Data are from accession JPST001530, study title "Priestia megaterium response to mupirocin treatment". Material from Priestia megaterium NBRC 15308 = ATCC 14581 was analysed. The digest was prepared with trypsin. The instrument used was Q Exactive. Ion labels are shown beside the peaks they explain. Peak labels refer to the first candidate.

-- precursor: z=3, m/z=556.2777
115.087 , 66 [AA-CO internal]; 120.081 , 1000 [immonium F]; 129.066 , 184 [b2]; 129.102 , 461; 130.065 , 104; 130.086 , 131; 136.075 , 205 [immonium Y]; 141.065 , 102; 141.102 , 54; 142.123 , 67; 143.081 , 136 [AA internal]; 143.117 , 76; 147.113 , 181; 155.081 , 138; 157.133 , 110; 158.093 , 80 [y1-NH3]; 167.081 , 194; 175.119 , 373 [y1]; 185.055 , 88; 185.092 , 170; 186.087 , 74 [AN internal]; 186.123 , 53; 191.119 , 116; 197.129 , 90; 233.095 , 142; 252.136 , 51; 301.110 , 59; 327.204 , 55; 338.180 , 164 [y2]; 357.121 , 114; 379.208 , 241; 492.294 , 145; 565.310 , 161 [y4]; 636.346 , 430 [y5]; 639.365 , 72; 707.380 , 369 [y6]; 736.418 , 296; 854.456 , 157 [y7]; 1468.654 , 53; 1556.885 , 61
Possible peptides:
#1 GAAGGDEAALFAANLYR, 0.90
PTMs: none
Theoretical neutral mass: 1665.8111 Da
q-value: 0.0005
Protein: Peptide chain release factor 1 (prfA, A0A0B6ATX2)
Taxon: Priestia megaterium
Observed mass: 1665.811 Da